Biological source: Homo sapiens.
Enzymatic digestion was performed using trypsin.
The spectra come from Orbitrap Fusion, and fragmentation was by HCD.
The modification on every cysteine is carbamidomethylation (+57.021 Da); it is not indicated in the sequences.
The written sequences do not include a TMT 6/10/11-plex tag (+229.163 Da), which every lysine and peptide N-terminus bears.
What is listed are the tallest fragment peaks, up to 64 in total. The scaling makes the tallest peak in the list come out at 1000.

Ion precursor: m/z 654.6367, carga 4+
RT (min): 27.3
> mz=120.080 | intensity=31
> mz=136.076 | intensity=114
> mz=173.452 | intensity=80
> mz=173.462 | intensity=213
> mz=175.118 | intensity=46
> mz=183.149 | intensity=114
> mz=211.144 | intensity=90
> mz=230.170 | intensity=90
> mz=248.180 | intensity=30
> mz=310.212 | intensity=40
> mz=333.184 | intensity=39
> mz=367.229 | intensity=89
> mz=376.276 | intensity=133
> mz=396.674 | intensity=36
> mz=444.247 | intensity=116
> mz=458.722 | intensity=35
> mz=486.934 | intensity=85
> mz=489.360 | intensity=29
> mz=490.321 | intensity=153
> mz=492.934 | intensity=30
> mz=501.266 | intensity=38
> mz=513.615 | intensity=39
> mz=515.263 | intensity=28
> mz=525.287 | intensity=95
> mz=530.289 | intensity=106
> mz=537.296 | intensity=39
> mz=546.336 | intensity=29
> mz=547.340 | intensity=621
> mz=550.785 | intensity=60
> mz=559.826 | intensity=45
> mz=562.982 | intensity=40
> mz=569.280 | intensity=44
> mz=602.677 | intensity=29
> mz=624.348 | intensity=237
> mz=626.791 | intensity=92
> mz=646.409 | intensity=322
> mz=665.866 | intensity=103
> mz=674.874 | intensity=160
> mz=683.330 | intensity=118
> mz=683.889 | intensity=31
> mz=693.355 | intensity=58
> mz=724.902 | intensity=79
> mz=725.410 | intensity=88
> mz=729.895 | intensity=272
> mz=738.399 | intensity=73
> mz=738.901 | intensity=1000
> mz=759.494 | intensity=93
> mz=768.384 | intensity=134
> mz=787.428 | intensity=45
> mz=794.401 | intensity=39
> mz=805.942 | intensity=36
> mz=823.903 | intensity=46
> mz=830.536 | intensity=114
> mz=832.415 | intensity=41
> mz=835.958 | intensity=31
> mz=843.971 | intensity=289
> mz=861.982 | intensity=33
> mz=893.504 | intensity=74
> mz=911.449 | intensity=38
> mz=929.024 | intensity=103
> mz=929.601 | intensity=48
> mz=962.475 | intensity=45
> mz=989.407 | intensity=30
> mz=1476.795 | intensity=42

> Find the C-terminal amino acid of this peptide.
That is lysine (K).

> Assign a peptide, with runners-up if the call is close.
1) KVSEESETQPLVALVGNK - 0.99

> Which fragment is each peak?
183.149 (int(PL-CO)) | 211.144 (int(PL)) | 230.170 (intact tag) | 310.212 (int(PLV)) | 376.276 (y1) | 490.321 (y2) | 547.340 (y3) | 559.826 (b6^2+) | 624.348 (b7^2+) | 646.409 (y4) | 665.866 (b8-H2O^2+) | 674.874 (b8^2+) | 729.895 (b9-H2O^2+) | 738.901 (b9^2+) | 759.494 (y5) | 787.428 (b10^2+) | 830.536 (y6) | 843.971 (b11^2+) | 893.504 (b12^2+) | 929.024 (b13^2+) | 929.601 (y7) | 1476.795 (b9)

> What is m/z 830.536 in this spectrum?
m/z 830.536 is assigned as y6, that is, the last 6 residues (ALVGNK), charge 1+.

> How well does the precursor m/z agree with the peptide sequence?
The calculated m/z is 654.6360, so the error is +1.0 ppm.

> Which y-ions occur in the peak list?
y1, y2, y3, y4, y5, y6 and y7.

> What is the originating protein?
Ras-related protein Rab-28 (RAB28, P51157), residues 113 to 130.